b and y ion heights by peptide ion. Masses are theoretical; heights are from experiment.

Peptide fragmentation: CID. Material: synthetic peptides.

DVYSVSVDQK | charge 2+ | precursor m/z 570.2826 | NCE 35
215.103 26 b_2
275.171 10 y_2
378.166 21 b_3
390.198 41 y_3
463.235 73 y_8++
465.198 22 b_4
489.267 22 y_4
512.769 2 y_9++
576.299 14 y_5
651.298 15 b_6
675.367 29 y_6
750.367 8 b_7
762.399 57 y_7
865.394 7 b_8
925.463 100 y_8
993.452 6 b_9

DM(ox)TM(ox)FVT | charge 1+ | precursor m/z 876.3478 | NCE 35
511.153 6 b_4
513.238 1 y_4
614.285 5 y_5
658.221 21 b_5
757.290 100 b_6

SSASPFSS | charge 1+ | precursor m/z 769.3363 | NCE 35
430.193 2 b_5
437.203 100 y_4
524.235 23 y_5
577.262 29 b_6
595.272 7 y_6
664.294 32 b_7

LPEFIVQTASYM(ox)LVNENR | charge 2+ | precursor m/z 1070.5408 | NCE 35
340.187 4 b_3
418.204 6 y_3
487.255 27 b_4
532.247 61 y_4
571.269 2 y_9++
600.339 23 b_5
631.316 26 y_5
657.311 1 y_11++
699.408 33 b_6
721.341 1 y_12++
744.400 40 y_6
770.875 4 y_13++
827.466 47 b_7
891.435 50 y_7
900.951 4 y_15++
928.514 17 b_8
965.472 3 y_16++
999.551 29 b_9
1013.999 17 y_17++
1054.499 38 y_8
1086.583 4 b_10
1141.531 100 y_9
1212.568 74 y_10
1249.646 20 b_11
1313.615 85 y_11
1396.682 12 b_12
1441.674 70 y_12
1509.766 9 b_13
1540.742 58 y_13
1608.834 22 b_14
1653.827 10 y_14
1722.877 4 b_15
1800.895 5 y_15
1851.920 4 b_16
1929.938 2 y_16
1965.963 3 b_17

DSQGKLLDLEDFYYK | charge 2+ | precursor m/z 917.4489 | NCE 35
310.176 10 y_2
331.125 2 b_3
388.146 7 b_4
473.239 10 y_3
516.241 6 b_5
620.308 42 y_4
629.325 23 b_6
681.333 1 b_12++
723.879 14 y_11++
735.335 21 y_5
742.409 27 b_7
752.390 17 y_12++
762.864 2 b_13++
816.419 8 y_13++
844.396 2 b_14++
857.436 39 b_8
859.935 100 y_14++
864.377 21 y_6
970.520 9 b_9
977.461 65 y_7
1092.488 63 y_8
1099.563 13 b_10
1205.573 66 y_9
1214.590 36 b_11
1318.656 72 y_10
1361.658 11 b_12
1446.751 5 y_11
1503.773 13 y_12
1524.722 14 b_13
1687.785 7 b_14

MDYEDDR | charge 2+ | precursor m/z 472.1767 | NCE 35
175.119 4 y_1
247.075 41 b_2
290.146 23 y_2
349.143 8 y_5++
405.173 15 y_3
406.656 3 y_6++
410.138 12 b_3
534.215 25 y_4
539.181 6 b_4
654.208 18 b_5
697.279 100 y_5
769.234 3 b_6
812.306 46 y_6

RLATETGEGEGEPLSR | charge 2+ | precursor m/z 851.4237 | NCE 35
341.230 2 b_3
442.277 2 b_4
472.288 72 y_4
571.320 21 b_5
601.330 2 y_5
615.784 2 b_12++
658.352 42 y_6
672.367 5 b_6
681.313 2 y_13++
729.389 7 b_7
764.368 2 b_15++
773.373 1 y_15++
787.394 31 y_7
844.416 30 y_8
858.432 21 b_8
915.453 5 b_9
973.458 3 y_9
1030.480 6 y_10
1044.496 48 b_10
1101.517 6 b_11
1131.528 27 y_11
1230.560 100 b_12
1260.570 5 y_12
1361.618 9 y_13
1432.655 6 y_14
1440.697 8 b_14
1527.729 7 b_15
1545.739 12 y_15

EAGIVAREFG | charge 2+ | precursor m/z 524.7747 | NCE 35
201.087 3 b_2
223.108 5 y_2
258.108 3 b_3
339.682 2 y_6++
352.150 2 y_3
371.193 13 b_4
396.224 4 y_7++
413.725 3 b_8++
424.735 14 y_8++
460.253 14 y_9++
470.261 13 b_5
487.259 64 b_9++
508.251 20 y_4
541.298 2 b_6
579.289 62 y_5
678.357 100 y_6
697.399 3 b_7
791.441 3 y_7
826.442 9 b_8
848.462 9 y_8

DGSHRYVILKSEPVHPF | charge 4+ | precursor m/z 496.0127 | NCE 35
166.086 3 y_1
263.139 42 y_2
277.128 2 b_5++
298.663 9 y_5++
358.659 5 b_6++
397.147 2 b_4
400.198 4 y_3
406.701 1 y_7++
408.193 15 b_7++
419.563 3 b_11+++
422.580 2 y_11+++
462.577 18 b_12+++
464.735 16 b_8++
470.748 4 y_8++
476.934 9 y_12+++
521.277 15 b_9++
527.290 5 y_9++
527.951 1 b_14+++
528.968 9 y_13+++
553.248 4 b_5
573.637 100 b_15+++
583.832 8 y_10++
585.325 7 b_10++
596.319 23 y_5
603.665 13 y_15+++
605.988 13 b_16+++
622.672 12 y_16+++
628.841 4 b_11++
633.366 6 y_11++
693.362 6 b_12++
714.898 4 y_12++
716.311 2 b_6
725.362 2 y_6
791.423 28 b_14++
792.948 8 y_13++
812.394 3 y_7
815.379 3 b_7
904.994 2 y_15++
928.464 3 b_8
1041.548 4 b_9

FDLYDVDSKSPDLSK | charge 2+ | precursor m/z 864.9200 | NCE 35
263.103 3 b_2
347.229 15 y_3
376.187 11 b_3
431.237 3 y_8++
462.256 3 y_4
538.285 4 y_10++
539.250 4 b_4
559.309 34 y_5
595.799 9 y_11++
646.341 49 y_6
654.277 13 b_5
677.330 20 y_12++
691.809 2 b_12++
733.872 100 y_13++
753.345 13 b_6
774.436 13 y_7
791.867 11 b_14++
868.372 3 b_7
955.404 7 b_8
976.495 68 y_9
1075.563 40 y_10
1083.499 10 b_9
1170.531 23 b_10
1190.590 49 y_11
1267.584 1 b_11
1353.653 15 y_12
1382.611 20 b_12
1466.737 2 y_13
1495.695 11 b_13
1582.727 6 b_14

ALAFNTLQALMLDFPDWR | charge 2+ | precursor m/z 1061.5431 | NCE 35
361.198 58 y_2
476.225 4 y_3
517.277 1 b_5
573.278 77 y_4
618.325 4 b_6
632.313 2 y_10++
696.342 5 y_11++
720.346 95 y_5
731.409 6 b_7
803.408 5 y_13++
835.373 91 y_6
859.467 16 b_8
860.430 6 y_14++
930.504 38 b_9
933.964 7 y_15++
948.457 89 y_7
969.483 18 y_16++
1026.025 13 y_17++
1043.588 100 b_10
1079.498 56 y_8
1174.629 39 b_11
1192.582 35 y_9
1263.619 21 y_10
1287.713 29 b_12
1391.678 28 y_11
1402.740 44 b_13
1504.762 9 y_12
1549.808 39 b_14
1605.809 7 y_13
1719.852 3 y_14
1761.888 5 b_16
1947.967 8 b_17